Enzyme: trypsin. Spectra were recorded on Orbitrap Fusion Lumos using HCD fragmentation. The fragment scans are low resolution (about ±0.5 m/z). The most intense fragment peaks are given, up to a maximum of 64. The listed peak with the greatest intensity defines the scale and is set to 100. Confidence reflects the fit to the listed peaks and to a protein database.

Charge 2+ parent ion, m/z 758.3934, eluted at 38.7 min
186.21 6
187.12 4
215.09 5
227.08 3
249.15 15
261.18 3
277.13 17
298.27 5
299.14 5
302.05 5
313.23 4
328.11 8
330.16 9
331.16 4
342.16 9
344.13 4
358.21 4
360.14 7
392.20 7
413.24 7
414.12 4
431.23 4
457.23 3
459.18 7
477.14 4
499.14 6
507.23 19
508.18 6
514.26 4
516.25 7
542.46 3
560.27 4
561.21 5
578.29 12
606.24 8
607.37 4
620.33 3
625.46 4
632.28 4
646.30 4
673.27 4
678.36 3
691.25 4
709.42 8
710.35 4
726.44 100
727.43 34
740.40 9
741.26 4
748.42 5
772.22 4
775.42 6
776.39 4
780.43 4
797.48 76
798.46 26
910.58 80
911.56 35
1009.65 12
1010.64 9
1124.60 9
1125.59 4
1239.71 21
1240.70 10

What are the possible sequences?
- FEDDVLAPLNNLR | near certain, 99%

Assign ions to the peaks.
249.15,a2
277.13,b2
392.20,b3
507.23,b4
508.18,b4 iso1
516.25,y4
578.29,a5
606.24,b5
607.37,b5 iso1
620.33,y11^2
709.42,y6-NH3
710.35,y6-NH3 iso1
726.44,y6
727.43,y6 iso1
780.43,y7-NH3
797.48,y7
798.46,y7 iso1
910.58,y8
911.56,y8 iso1
1009.65,y9
1010.64,y9 iso1
1124.60,y10
1125.59,y10 iso1
1239.71,y11
1240.70,y11 iso1

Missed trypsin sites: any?
Zero missed sites.

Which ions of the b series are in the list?
b2, b3, b4 and b5.